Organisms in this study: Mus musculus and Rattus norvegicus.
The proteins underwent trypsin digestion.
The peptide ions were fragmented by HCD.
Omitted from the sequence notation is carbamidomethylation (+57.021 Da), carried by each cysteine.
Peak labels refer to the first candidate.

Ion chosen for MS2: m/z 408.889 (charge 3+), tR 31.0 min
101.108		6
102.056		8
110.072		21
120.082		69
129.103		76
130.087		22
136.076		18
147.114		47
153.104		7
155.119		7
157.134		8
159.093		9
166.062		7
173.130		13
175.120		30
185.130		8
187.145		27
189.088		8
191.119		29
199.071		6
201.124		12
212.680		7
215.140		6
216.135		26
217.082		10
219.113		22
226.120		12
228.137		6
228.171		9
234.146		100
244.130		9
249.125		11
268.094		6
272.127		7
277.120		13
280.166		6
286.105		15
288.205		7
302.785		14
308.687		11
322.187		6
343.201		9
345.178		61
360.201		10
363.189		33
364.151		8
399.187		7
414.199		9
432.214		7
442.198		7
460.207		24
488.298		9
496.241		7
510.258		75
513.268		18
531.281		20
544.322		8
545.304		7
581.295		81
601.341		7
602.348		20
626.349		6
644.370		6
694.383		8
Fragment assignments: y1 +K at 147.114, y2 +S at 234.146, y3 +E at 363.189, y4 +F at 510.258, y5 +A at 581.295, y6 +L at 694.383, b2 +VK at 228.171, b3 +D at 343.201, b5 +TS at 531.281, b6 +L at 644.370, y1-18 at 129.103, y1-17 at 130.087, y2-18 at 216.135, y3-18 at 345.178, b5-18 at 513.268, b6-18 at 626.349, int. LA-28 at 157.134, int. SL-28 at 173.130, int. LA at 185.130, int. TS at 189.088, int. AF-28 at 191.119, int. DT-18 at 199.071, int. SL at 201.124, int. DT at 217.082, int. AF at 219.113, int. KD at 244.130, int. FE-28 at 249.125, int. FE at 277.120, int. FES at 364.151, int. KDTS at 432.214, imm. K at 101.108, imm. E at 102.056, imm. F at 120.082
Matches:
#1 VKDTSLAFESK (99%)
Formula: C54H89N13O19
Intensity explained: 71%
Bond coverage: 8 of 10
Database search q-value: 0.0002
Protein: Serine/threonine-protein kinase MRCK beta (Cdc42bpb, Q7TT49)
Position in protein: 900-910
Taxon: Rattus norvegicus
Residues the ladder does not order: V1-K2, T4-S5